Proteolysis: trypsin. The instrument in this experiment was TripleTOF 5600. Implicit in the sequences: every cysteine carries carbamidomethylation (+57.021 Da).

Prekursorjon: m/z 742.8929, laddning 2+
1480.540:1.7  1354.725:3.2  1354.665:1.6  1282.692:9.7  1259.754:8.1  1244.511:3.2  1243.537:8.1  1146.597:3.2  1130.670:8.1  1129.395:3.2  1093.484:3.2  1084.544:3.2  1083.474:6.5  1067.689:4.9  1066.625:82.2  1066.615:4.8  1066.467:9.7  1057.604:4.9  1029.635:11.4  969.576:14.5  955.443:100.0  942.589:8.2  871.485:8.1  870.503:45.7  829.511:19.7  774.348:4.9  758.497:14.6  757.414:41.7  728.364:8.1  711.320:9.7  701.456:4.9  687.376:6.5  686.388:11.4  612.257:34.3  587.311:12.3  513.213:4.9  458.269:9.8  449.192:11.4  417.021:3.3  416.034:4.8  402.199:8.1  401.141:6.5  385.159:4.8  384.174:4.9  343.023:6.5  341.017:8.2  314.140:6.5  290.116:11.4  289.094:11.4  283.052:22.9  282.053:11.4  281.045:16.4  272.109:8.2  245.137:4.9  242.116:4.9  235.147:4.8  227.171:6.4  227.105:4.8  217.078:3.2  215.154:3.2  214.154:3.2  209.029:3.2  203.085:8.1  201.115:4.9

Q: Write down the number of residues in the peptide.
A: 14 residues.

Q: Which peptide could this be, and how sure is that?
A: MASEPVLAVEPSVR (confident)

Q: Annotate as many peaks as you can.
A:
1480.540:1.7 [n/a]  1354.725:3.2 [n/a]  1354.665:1.6 [n/a]  1282.692:9.7 [y12]  1259.754:8.1 [n/a]  1244.511:3.2 [n/a]  1243.537:8.1 [n/a]  1146.597:3.2 [n/a]  1130.670:8.1 [n/a]  1129.395:3.2 [n/a]  1093.484:3.2 [n/a]  1084.544:3.2 [n/a]  1083.474:6.5 [n/a]  1067.689:4.9 [n/a]  1066.625:82.2 [y10]  1066.615:4.8 [n/a]  1066.467:9.7 [n/a]  1057.604:4.9 [n/a]  1029.635:11.4 [n/a]  969.576:14.5 [y9]  955.443:100.0 [n/a]  942.589:8.2 [n/a]  871.485:8.1 [n/a]  870.503:45.7 [y8]  829.511:19.7 [n/a]  774.348:4.9 [n/a]  758.497:14.6 [n/a]  757.414:41.7 [y7]  728.364:8.1 [b7]  711.320:9.7 [n/a]  701.456:4.9 [n/a]  687.376:6.5 [n/a]  686.388:11.4 [y6]  612.257:34.3 [n/a]  587.311:12.3 [y5]  513.213:4.9 [n/a]  458.269:9.8 [y4]  449.192:11.4 [n/a]  417.021:3.3 [n/a]  416.034:4.8 [n/a]  402.199:8.1 [n/a]  401.141:6.5 [n/a]  385.159:4.8 [n/a]  384.174:4.9 [n/a]  343.023:6.5 [n/a]  341.017:8.2 [n/a]  314.140:6.5 [n/a]  290.116:11.4 [b3]  289.094:11.4 [n/a]  283.052:22.9 [n/a]  282.053:11.4 [n/a]  281.045:16.4 [n/a]  272.109:8.2 [b3-H2O]  245.137:4.9 [n/a]  242.116:4.9 [n/a]  235.147:4.8 [n/a]  227.171:6.4 [n/a]  227.105:4.8 [n/a]  217.078:3.2 [n/a]  215.154:3.2 [n/a]  214.154:3.2 [n/a]  209.029:3.2 [n/a]  203.085:8.1 [b2]  201.115:4.9 [n/a]

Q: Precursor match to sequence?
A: Calculated m/z 742.8925 implies an error of +0.5 ppm.

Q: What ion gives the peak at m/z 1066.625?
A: m/z 1066.625 = y10; the last 10 residues (PVLAVEPSVR), charge 1+.